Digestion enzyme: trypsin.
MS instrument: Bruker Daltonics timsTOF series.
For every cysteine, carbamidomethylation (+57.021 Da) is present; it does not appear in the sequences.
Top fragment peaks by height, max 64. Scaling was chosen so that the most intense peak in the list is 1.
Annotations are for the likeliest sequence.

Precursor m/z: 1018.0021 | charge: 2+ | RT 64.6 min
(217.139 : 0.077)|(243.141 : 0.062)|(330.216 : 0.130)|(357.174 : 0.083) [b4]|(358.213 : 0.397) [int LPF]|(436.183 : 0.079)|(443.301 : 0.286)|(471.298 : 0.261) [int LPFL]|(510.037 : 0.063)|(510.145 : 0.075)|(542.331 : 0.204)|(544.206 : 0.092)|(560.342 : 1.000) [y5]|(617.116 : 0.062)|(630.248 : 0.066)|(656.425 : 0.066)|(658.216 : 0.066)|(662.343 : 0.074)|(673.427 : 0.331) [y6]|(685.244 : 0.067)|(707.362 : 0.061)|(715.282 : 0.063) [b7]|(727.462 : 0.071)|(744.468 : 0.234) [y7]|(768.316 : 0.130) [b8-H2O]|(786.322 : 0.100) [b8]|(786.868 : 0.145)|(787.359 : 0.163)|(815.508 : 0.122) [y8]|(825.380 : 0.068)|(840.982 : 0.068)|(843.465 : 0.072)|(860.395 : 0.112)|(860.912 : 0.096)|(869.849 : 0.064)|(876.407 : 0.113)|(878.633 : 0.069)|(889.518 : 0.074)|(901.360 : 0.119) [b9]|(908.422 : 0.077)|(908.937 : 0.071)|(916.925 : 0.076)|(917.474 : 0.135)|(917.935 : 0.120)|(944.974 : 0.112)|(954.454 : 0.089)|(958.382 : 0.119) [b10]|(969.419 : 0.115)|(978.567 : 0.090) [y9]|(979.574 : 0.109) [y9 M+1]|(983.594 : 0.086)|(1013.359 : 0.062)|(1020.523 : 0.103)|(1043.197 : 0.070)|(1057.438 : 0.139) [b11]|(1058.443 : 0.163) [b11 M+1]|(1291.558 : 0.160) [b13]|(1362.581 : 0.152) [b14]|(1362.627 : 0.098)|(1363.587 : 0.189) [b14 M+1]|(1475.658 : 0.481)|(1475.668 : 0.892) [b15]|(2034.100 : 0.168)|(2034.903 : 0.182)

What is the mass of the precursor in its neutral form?
2033.990 Da, calculated as (m/z − 1.00728) × 2.

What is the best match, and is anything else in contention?
1) GGLENEDADGVYAALPFLIA - 99%

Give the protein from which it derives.
Glutamate synthase [NADPH] small chain (gltD, P09832, Escherichia coli), residues 247 to 266.